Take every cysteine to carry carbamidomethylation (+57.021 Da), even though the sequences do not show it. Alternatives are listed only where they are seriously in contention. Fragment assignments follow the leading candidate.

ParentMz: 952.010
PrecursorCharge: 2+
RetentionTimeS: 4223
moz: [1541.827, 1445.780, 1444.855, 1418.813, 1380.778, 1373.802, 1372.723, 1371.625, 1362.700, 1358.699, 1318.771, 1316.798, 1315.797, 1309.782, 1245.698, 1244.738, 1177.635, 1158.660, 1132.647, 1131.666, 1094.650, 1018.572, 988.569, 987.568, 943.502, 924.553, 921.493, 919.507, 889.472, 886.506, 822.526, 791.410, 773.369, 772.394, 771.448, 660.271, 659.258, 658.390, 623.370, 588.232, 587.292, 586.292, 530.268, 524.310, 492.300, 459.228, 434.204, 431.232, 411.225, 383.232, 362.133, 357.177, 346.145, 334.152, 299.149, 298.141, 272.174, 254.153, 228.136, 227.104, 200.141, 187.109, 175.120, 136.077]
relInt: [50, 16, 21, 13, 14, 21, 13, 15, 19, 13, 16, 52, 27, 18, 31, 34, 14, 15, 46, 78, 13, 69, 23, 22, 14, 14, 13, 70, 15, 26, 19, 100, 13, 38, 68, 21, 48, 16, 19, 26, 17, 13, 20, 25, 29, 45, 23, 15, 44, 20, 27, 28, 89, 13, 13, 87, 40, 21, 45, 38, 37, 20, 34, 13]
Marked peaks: 175.120 y1, 298.141 internal PEA, 362.133 b3, 411.225 internal PEAI, 492.300 y4, 524.310 internal PEAII, 588.232 b5, 658.390 y12^2, 659.258 b6, 771.448 y14^2, 791.410 y7, 919.507 y8, 943.502 p-17^2, 1018.572 y9, 1131.666 y10, 1244.738 y11, 1315.797 y12
Rank 1: [Formyl]-DAFPEAIIVKPSDIFGR
Match confidence: 0.75

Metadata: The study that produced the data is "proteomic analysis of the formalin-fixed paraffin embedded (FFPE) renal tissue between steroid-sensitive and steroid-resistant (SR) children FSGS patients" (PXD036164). The sample was prepared from Homo sapiens. Sample conditions: material: kidney biopsy, formalin-fixed paraffin-embedded; clinical group: focal segmental glomerulosclerosis (children). Cleavage enzyme: trypsin. Spectra from Q Exactive HF, fragmentation method HCD.